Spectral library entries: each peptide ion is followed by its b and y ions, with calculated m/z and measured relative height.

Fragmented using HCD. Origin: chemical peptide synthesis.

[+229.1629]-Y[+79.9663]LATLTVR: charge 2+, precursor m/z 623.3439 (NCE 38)
175.119	100	y1+
274.187	16	y2+
375.235	22	y3+
473.200	26	b1+
488.319	13	y4+
586.284	15	b2+
589.367	10	y5+
657.321	28	b3+
660.404	14	y6+
758.369	31	b4+
773.488	16	y7+
871.453	15	b5+
972.500	6	b6+

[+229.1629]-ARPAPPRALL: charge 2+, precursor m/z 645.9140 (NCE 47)
132.102	20	y1+
245.186	18	y2+
301.207	70	b1+
333.719	5	y6++
361.729	92	b5++
410.256	38	b6++
457.308	55	b2+
472.324	8	y4+
488.306	62	b7++
523.825	12	b8++
554.361	15	b3+
569.377	12	y5+
580.367	95	b9++
625.398	45	b4+
666.430	62	y6+
722.451	22	b5+
737.467	15	y7+
819.504	25	b6+
834.520	100	y8+

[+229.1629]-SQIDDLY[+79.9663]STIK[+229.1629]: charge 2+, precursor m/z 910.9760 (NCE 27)
317.202	19	b1+
376.276	100	y1+
445.261	26	b2+
489.360	20	y2+
558.345	24	b3+
590.407	8	y3+
673.372	68	b4+
677.440	12	y4+
788.399	52	b5+
920.469	14	y5+
1033.553	28	y6+
1144.512	5	b7+
1148.580	29	y7+
1263.607	10	y8+
1332.592	3	b9+
1376.691	5	y9+
1445.676	7	b10+